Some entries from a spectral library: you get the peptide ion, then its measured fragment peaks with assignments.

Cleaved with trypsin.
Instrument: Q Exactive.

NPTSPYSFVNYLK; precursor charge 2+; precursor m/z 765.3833
110.072 36
120.081 63 F immonium
129.102 35 y1-H2O
130.086 32 y1-NH3
136.075 69 Y immonium
143.118 22
147.113 55 y1
157.133 16
169.097 18
171.113 60
175.119 38
181.097 17
183.149 22
184.108 26 a2
195.076 65 b2-NH3
197.128 19
200.103 22
212.103 95 b2
217.134 22
223.108 29
226.117 15
228.134 18
229.118 21
233.129 29 int. PY-CO
242.149 57
247.107 19
254.114 24
254.149 15
260.196 27 y2
261.123 19 int. PY
265.118 71
268.128 24
277.129 37
278.113 38 int. NY
279.095 18
285.156 16 a3
285.192 26
293.113 30
295.140 48 b3-H2O
296.121 29 b3-NH3
313.150 21 b3
313.187 34
348.155 21 int. SPY
364.162 62
382.172 22 b4-H2O
456.293 40
537.302 35 y4
565.796 20 y9²⁺
566.302 23 y9²⁺ isotope
593.348 15
636.367 17 y5
664.392 19
744.390 22
783.433 17 y6
858.460 23
870.470 45 y7
971.531 17
1032.593 28
1033.538 28 y8
1043.540 16
1130.587 100 y9
1156.613 33
1217.619 48 y10
1326.731 20
Estimated probability: 99%

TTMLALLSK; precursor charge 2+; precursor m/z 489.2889
70.066 13
72.081 11
74.061 42 a1
84.045 14
84.081 15 K-NH3 immonium
86.097 74 L/I immonium
104.046 3
104.053 76 M immonium
110.072 17
112.076 15
113.071 3
120.081 55
129.103 22 y1-H2O
130.086 100 y1-NH3
136.076 5
141.066 4
145.097 4
147.113 23 y1
157.097 49
157.133 6 int. LA-CO
159.077 8
175.107 91 a2
185.092 31 b2-H2O
185.128 21 int. LA
185.165 4
199.181 9 int. LL-CO
203.102 60 b2
205.101 10 int. TM-CO
216.134 11 y2-H2O
217.136 19 int. ML-CO
227.175 3 int. LL
233.094 4 int. TM
233.165 12
234.144 44 y2
244.112 4
245.130 13 int. ML
246.090 6
272.109 4
298.211 21 int. LAL
316.132 23 b3-H2O
316.169 37 int. MLA
347.228 29 y3
358.217 4
401.258 11
411.298 3 int. LALL
429.255 18 int. MLAL
456.228 4
458.271 11
460.313 16 y4
531.350 37 y5
570.730 3
632.393 6
644.434 36 y6
775.467 4 y7
776.470 4
Estimated probability: 99%

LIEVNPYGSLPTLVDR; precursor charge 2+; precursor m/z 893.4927
129.102 4
136.076 7 Y immonium
147.113 2
155.081 2
159.092 3
173.128 4 int. SL-CO
175.119 20 y1
183.113 14 int. SL-H2O
187.144 5 int. TL-CO
199.109 3 int. PT
199.181 39 a2
201.124 9 int. SL
211.107 8 int. EV-H2O
214.118 4 int. VN
215.139 7 int. TL
217.134 4
223.108 3
227.176 39 b2
228.134 6
229.118 6 int. EV
233.128 8
243.133 8 int. IE
245.129 4
279.169 4
290.144 6 y2
296.198 3 int. TLV-H2O
314.208 3 int. TLV
318.146 3 int. PYG
324.192 3 int. IEV-H2O
325.150 9 int. EVN-H2O
325.187 2
327.165 4
342.204 4 int. IEV
343.162 9 int. EVN
356.218 38 b3
375.167 3 int. NPY
389.214 6 y3
455.287 6 b4
456.245 3 int. IEVN
470.262 3 y9-H2O²⁺
502.299 3 y4
554.295 3
569.329 4 b5
609.330 10 y11²⁺
666.352 3 y12²⁺
683.375 3 y6-NH3
700.398 36 y6
762.447 4
813.485 7 y7
900.509 9 y8
957.537 27 y9
1006.576 7
1043.545 4
1120.595 13 y10
1145.634 8
1147.629 3
1199.647 5 y11-H2O
1200.634 3 y11-NH3
1217.653 100 y11
1314.676 4 y12-NH3
1331.697 39 y12
1342.676 4
1430.769 10 y13
1559.802 5 y14
Estimated probability: 99%